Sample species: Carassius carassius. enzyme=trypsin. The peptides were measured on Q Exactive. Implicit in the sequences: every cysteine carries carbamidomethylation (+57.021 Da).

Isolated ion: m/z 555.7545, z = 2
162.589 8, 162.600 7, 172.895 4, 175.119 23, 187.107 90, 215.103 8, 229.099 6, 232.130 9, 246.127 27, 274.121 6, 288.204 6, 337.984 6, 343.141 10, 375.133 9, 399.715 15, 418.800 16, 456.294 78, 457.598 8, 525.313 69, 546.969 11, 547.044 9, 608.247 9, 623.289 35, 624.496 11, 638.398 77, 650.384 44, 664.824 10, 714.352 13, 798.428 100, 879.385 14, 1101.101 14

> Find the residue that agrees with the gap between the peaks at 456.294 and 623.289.
The separation is 166.995, consistent with serine (S) with phosphorylation at residue mass 166.998.

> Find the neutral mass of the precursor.
Neutral mass = 2 × (m/z − 1.00728) = 1109.494 Da.

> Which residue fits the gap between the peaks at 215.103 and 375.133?
The step is 160.030; cysteine (C) with carbamidomethylation has residue mass 160.031 and matches it.

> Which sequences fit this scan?
DVCLS(+79.97)PALR (very strong, 99%)

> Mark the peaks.
  175.12 y1
  288.20 y2
  456.29 y4
  623.29 y5
  215.10 b2
  375.13 b3
  525.31 y5-98
  638.40 y6-98
  798.43 y7-98
  879.39 y7-17
  399.72 y7-98^2
  187.11 a2
  246.13 CL-28 internal
  274.12 CL internal

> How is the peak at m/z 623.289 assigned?
Peak m/z 623.289 -> y5: the last 5 residues (SPALR), charge 1+.